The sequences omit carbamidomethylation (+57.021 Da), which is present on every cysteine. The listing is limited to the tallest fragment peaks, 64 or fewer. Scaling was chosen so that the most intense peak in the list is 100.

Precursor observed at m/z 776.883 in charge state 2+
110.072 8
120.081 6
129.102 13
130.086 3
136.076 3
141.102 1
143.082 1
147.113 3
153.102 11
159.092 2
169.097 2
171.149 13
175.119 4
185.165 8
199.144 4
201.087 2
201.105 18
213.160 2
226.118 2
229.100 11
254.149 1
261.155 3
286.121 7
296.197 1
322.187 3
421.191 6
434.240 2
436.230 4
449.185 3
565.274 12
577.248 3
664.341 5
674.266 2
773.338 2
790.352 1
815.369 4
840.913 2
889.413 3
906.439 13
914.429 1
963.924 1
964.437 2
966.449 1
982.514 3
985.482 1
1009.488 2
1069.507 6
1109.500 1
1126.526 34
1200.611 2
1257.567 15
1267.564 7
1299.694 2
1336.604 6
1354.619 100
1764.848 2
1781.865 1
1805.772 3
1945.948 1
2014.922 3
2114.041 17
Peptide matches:
  VVPMGYQNVENFR (very high, 99%)
Mods: none
Chemical formula: C69H105N19O20S
Calculated mass: 1551.7504 Da
Intensity explained: 67%
Bonds covered: 10 of 12
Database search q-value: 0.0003
Source protein: JmjC domain-containing protein (NEMVEDRAFT_v1g248390, A7T0R8)
Species: Nematostella vectensis
Order not fixed by the main ion series: Q7-N8
Ions assigned:
imm. F: 120.081
imm. Y: 136.076
a2: 171.149
y1: 175.119
b2: 199.144
int PM-CO: 201.105
int PM: 229.100
int PMG: 286.121
b3: 296.197
y2: 322.187
y3: 436.230
int PMGY: 449.185
y4: 565.274
y5: 664.341
y7: 906.439
y8: 1069.507
y9-NH3: 1109.500
y9: 1126.526
y10: 1257.567
y11-H2O: 1336.604
y11: 1354.619

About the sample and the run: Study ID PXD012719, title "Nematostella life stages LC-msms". The sample was taken from Nematostella vectensis. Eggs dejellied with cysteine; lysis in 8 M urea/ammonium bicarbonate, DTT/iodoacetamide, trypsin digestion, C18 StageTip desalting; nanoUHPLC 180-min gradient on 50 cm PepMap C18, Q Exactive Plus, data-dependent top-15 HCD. For digestion, trypsin was used. Fragments with a clear isotope pattern were recalculated as singly charged ions.